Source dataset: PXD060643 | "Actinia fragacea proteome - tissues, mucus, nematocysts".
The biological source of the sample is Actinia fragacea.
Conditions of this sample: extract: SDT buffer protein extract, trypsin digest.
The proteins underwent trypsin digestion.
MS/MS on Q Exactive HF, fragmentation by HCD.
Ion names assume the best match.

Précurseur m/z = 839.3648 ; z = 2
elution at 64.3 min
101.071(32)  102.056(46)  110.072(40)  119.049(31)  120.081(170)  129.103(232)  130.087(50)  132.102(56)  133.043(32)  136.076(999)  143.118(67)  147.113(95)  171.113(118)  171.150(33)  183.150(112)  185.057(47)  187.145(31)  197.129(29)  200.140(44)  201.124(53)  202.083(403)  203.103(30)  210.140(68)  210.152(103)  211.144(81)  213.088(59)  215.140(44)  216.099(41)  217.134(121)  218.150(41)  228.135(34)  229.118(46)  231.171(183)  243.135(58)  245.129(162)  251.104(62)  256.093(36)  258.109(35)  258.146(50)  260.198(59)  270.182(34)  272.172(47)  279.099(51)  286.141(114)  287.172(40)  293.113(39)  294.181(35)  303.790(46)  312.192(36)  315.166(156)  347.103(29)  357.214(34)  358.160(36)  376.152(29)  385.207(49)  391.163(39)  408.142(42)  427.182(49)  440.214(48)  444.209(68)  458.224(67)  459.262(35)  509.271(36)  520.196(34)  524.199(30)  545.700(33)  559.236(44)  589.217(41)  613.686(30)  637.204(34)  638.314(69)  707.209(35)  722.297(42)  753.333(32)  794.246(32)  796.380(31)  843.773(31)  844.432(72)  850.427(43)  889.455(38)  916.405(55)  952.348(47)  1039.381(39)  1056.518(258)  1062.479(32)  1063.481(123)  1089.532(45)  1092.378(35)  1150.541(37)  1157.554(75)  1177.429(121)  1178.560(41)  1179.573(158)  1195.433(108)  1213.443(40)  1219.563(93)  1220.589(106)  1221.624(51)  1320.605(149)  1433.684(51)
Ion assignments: E immonium 102.06 | y_1 132.10 | Y immonium 136.08 | b_2-NH3 185.06 | b_2 202.08 | y_2 231.17 | a_3 287.17 | b_3 315.17 | IED internal 358.16 | EDY internal 408.14 | b_4-NH3 427.18 | b_4 444.21 | b_5 559.24 | b_6 722.30 | b_8 952.35 | b_9 1039.38 | b_11-H2O 1195.43 | b_11 1213.44
Match: SNIEDYDDSSSYAVL, 0.99
Chemical formula: C71H104N16O31 | Calculated monoisotopic mass: 1676.7053 Da | Precursor error: +5.8 ppm | Explained intensity: 32% | Bonds covered: 10 of 14 | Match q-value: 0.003 | Measured neutral mass: 1676.715 Da | Peptide ends: one end was not made by the enzyme | Order taken from the database: S1-N2, Y12-A13